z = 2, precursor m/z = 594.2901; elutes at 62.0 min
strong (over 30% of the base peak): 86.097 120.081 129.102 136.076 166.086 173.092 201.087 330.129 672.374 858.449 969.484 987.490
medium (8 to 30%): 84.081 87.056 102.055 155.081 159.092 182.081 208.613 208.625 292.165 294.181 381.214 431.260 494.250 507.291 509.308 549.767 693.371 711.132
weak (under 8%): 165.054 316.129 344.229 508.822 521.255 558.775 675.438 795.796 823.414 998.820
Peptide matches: {"AEEWYKSKF": "99%"}
Mods: none | Chemical formula: C57H78N12O16 | Monoisotopic mass: 1186.5659 Da | Mass error: -0.2 ppm | Matched intensity: 73% | Stretches of unproven order: none
Fragment assignments: 166.09 -> y1; 294.18 -> y2; 381.21 -> y3; 509.31 -> y4; 672.37 -> y5; 858.45 -> y6; 987.49 -> y7; 494.25 -> y7²⁺; 558.78 -> y8²⁺; 201.09 -> b2; 330.13 -> b3; 969.48 -> y7-H2O; 549.77 -> y8-H2O²⁺; 173.09 -> a2; 292.17 -> int(YK); 316.13 -> int(EW); 344.23 -> int(KSK); 507.29 -> int(YKSK); 84.08 -> immonium K-NH3; 102.06 -> immonium E; 120.08 -> immonium F; 136.08 -> immonium Y; 159.09 -> immonium W

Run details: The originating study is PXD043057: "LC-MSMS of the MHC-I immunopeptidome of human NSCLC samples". The sample was obtained from Homo sapiens. Conditions of this sample: material: lung tumor tissue; clinical group: non-small cell lung carcinoma; extract: MHC class I immunoprecipitation (W6/32), eluted peptides. Which protease was used? None; the peptides were measured undigested. Spectra were acquired on orbitrap.